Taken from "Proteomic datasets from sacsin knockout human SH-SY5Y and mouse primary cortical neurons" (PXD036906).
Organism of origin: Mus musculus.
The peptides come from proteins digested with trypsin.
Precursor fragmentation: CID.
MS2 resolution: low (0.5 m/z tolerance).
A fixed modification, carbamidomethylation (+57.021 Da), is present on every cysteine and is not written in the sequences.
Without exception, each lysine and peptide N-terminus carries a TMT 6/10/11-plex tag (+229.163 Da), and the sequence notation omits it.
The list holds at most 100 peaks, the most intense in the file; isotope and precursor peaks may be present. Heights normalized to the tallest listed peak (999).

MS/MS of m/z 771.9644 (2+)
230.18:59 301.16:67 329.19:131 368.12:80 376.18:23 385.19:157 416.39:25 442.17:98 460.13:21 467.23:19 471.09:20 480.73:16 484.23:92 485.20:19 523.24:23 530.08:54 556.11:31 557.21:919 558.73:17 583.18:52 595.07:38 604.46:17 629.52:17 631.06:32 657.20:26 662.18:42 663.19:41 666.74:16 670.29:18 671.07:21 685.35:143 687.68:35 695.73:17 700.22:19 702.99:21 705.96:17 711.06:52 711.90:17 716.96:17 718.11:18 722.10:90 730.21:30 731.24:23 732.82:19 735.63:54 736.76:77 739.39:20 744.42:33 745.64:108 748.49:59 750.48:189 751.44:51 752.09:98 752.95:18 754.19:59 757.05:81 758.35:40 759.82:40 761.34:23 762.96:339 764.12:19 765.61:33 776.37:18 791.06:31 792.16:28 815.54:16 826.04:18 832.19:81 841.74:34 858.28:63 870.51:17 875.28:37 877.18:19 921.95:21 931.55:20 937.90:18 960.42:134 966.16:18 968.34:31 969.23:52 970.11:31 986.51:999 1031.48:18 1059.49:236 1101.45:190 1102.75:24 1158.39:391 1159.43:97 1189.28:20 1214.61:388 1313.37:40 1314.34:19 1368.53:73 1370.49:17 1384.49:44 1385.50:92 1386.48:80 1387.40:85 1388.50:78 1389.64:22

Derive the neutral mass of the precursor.
1541.914 Da. Working: subtract the proton mass 1.00728 from the m/z, then multiply by 2.

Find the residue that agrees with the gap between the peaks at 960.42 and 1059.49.
Gap of 99.07 observed, consistent with residue mass 99.07 for valine (V).

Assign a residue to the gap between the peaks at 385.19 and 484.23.
Delta = 99.04; match: valine (V) (residue mass 99.07).

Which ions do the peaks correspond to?
y3 +PLR at 385.19; y4 +V at 484.23; y8 at 986.51; y9 +D at 1101.45; y10 +L at 1214.61; b1 +V at 329.19; b2 +L at 442.17; b3 +D at 557.21; b4 +Q at 685.35; b6 +FQ at 960.42; b7 +V at 1059.49; b8 +V at 1158.39; y3-NH3 at 368.12; a1 at 301.16; p-H2O²⁺ at 762.96; y4+i at 485.20; b8+i at 1159.43

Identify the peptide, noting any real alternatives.
VLDQFQVVPLR - confident

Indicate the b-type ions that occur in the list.
b1, b2, b3, b4, b6, b7 and b8.

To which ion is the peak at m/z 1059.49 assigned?
The peak at m/z 1059.49 comes from b7, that is, the first 7 residues (VLDQFQV), charge 1+.